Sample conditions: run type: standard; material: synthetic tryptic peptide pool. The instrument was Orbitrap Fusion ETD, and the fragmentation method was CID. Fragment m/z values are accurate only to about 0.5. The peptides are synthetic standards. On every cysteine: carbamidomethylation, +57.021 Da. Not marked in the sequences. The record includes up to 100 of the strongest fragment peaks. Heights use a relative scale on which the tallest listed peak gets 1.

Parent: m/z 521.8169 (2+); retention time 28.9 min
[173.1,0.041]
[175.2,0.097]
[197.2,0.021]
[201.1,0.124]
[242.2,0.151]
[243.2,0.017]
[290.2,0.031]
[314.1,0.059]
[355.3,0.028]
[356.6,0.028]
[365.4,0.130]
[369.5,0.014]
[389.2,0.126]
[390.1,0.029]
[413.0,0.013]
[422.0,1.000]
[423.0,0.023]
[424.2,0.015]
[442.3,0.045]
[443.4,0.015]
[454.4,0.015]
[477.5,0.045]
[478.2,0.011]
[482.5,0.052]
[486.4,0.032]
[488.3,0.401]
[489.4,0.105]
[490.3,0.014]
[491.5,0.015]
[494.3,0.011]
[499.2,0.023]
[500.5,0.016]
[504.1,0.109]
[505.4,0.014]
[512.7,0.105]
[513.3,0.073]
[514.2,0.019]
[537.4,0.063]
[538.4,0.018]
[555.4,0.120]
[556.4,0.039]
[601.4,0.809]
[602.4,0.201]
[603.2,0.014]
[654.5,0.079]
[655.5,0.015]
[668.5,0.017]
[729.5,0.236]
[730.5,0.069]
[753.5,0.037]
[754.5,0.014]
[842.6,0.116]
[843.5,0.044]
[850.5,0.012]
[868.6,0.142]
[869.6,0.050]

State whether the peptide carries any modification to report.
None.

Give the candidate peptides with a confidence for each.
AELKLVVDR
How sure: secure
Not ruled out: none

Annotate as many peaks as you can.
173.1 (a2), 175.2 (y1), 201.1 (b2), 290.2 (y2), 314.1 (b3), 365.4 (y6^2), 389.2 (y3), 390.1 (y3 isotope), 422.0 (y7^2), 442.3 (b4), 443.4 (b4 isotope), 486.4 (y8^2), 488.3 (y4), 489.4 (y4 isotope), 512.7 (precursor-H2O^2), 537.4 (b5-H2O), 555.4 (b5), 556.4 (b5 isotope), 601.4 (y5), 602.4 (y5 isotope), 654.5 (b6), 655.5 (b6 isotope), 729.5 (y6), 730.5 (y6 isotope), 753.5 (b7), 754.5 (b7 isotope), 842.6 (y7), 843.5 (y7 isotope), 868.6 (b8), 869.6 (b8 isotope)

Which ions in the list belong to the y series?
y1, y2, y3, y4, y5, y6, y7 and y8.